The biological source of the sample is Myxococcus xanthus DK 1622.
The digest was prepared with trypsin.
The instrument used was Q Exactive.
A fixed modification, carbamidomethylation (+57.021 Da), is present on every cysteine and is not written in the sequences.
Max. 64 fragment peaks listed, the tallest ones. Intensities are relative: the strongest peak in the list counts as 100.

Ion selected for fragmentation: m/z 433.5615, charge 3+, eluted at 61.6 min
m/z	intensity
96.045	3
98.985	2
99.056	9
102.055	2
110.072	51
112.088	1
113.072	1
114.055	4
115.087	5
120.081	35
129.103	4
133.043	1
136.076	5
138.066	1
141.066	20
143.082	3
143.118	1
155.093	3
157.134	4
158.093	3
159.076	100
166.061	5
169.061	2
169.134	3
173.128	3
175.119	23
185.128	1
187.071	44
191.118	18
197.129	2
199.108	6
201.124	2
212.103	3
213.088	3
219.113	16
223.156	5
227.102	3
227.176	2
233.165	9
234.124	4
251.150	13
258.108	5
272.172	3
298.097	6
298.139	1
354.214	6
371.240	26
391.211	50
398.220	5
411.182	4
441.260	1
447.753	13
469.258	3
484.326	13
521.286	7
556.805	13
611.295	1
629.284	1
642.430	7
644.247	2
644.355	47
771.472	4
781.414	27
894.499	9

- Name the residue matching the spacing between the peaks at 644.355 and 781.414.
  Delta = 137.059; match: histidine (H) (residue mass 137.059).

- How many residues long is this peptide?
  The peptide is 11 residues long.

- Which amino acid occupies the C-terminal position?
  Arginine [R].

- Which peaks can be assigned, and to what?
  175.119 = y1 +R | 371.240 = y3 +PV | 484.326 = y4 +L | 644.355 = y5 +C | 781.414 = y6 +H | 391.211 = y6++ | 894.499 = y7 +L | 447.753 = y7++ | 521.286 = y8++ +F | 556.805 = y9++ +A | 187.071 = b2 +DA | 258.108 = b3 +A | 158.093 = y1-NH3 | 354.214 = y3-NH3 | 169.061 = b2-H2O | 159.076 = a2 | 115.087 = int AA-CO | 143.082 = int AA | 169.134 = int PV-CO | 191.118 = int AF-CO | 197.129 = int PV | 219.113 = int AF | 223.156 = int LH-CO | 251.150 = int LH | 298.097 = int HC | 398.220 = int FLH | 411.182 = int LHC | 469.258 = int AFLH | 110.072 = imm(H) | 112.088 = imm(R-NH3) | 120.081 = imm(F) | 133.043 = imm(C(cam))

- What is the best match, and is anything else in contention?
  DAAFLHCLPVR (prob. 99%)

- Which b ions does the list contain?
  b2 and b3.